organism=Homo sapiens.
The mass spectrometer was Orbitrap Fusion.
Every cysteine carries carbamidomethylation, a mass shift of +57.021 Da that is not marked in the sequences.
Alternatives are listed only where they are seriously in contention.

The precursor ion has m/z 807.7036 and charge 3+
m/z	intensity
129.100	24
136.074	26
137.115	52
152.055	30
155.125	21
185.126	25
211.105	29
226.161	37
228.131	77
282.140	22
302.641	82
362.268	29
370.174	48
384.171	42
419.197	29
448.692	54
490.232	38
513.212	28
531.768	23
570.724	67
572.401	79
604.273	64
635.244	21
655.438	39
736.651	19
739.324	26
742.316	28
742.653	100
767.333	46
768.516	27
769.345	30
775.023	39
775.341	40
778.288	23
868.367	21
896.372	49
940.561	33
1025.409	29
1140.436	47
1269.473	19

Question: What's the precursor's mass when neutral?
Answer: From (m/z − 1.00728) × 3 we get 2420.089 Da.

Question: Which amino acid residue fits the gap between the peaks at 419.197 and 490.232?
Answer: Peak-to-peak difference 71.035; matches alanine (A), residue mass 71.037.

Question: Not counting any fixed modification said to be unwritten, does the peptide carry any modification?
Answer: Yes. To be listed: a heavy SILAC label on R1, phosphorylation on T15, a heavy SILAC label on K18 and a heavy SILAC label on K20.

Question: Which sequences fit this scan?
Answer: R[+10.0083]DHANYEEDENGDIT[+79.9663]PIK[+8.0142]AK[+8.0142] (0.99)

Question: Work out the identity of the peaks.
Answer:
m/z 136.074: imm(Y)
m/z 137.115: y1-H2O+
m/z 155.125: y1+
m/z 226.161: y2+
m/z 282.140: b2+
m/z 302.641: b5++
m/z 362.268: y3+
m/z 384.171: b6++
m/z 419.197: b3+
m/z 448.692: b7++
m/z 490.232: b4+
m/z 513.212: b8++
m/z 570.724: b9++
m/z 572.401: y5+
m/z 604.273: b5+
m/z 635.244: b10++
m/z 655.438: y6-H3PO4+
m/z 767.333: b6+
m/z 768.516: y7-H3PO4+
m/z 778.288: b13++
m/z 896.372: b7+
m/z 940.561: y9-H3PO4+
m/z 1025.409: b8+
m/z 1140.436: b9+
m/z 1269.473: b10+

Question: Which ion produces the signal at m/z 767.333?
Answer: The m/z 767.333 peak is b6+, meaning the first 6 residues (RDHANY), charge 1+.